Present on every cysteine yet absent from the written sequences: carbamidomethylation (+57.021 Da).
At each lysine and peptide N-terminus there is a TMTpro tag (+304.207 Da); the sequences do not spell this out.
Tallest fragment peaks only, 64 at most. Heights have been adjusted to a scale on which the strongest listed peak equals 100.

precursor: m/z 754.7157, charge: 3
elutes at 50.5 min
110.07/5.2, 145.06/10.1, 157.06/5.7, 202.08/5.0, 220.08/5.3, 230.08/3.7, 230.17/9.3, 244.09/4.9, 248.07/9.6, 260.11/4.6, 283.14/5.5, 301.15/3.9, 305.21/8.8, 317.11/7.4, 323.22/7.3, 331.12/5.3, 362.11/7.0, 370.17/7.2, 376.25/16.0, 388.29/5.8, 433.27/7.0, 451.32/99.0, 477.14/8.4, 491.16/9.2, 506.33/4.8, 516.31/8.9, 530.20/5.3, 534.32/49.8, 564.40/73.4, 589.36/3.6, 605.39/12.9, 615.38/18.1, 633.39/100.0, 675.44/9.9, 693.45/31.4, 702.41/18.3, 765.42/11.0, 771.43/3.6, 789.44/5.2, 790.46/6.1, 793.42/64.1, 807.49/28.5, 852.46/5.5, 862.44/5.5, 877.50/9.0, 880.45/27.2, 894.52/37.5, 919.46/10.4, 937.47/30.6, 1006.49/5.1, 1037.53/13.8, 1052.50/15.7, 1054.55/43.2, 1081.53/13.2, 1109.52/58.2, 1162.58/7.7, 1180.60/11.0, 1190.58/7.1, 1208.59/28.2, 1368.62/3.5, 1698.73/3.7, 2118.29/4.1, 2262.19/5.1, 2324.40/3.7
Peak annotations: y1 451.32, y2 564.40, y3 693.45, y4 807.49, y5 894.52, y6 1054.55, b1 376.25, b2 433.27, b3 534.32, b4 633.39, b5 793.42, b6 880.45, b7 937.47, b8 1052.50, b9 1109.52, b10 1208.59, b11 1368.62, b14 1698.73, y3-H2O 675.44, y4-NH3 790.46, y5-NH3 877.50, y6-NH3 1037.53, b3-H2O 516.31, b4-H2O 615.38, b6-H2O 862.44, b7-H2O 919.46, b10-H2O 1190.58, a3 506.33, a4 605.39, a5 765.42, a6 852.46, a9 1081.53, a10 1180.60, internal-SG 145.06, internal-SN 202.08, internal-CS-CO 220.08, internal-GN[Deamidated]G 230.08, internal-NE 244.09, internal-CS 248.07, internal-VC 260.11, internal-SGN[Deamidated]G 317.11, internal-SNE 331.12, internal-CSN 362.11, internal-CSNE 491.16, cleaved tag 305.21
What it could be:
1. AGTVCSGN[Deamidated]GVCSNELK: near certain
Monoisotopic mass: 2261.1277 Da | Precursor error: -1.1 ppm | Explained intensity: 89% | Cleavages seen: 15 of 15 | Stretches of unproven order: none

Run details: Species: Rattus norvegicus. Sample details: material: hippocampus; time: young adult (8 weeks old at start); tmt mix: ethanol gavage and water gavage rats; fraction: 20. Peptides were generated by digestion with trypsin. Spectra were acquired on Q Exactive HF.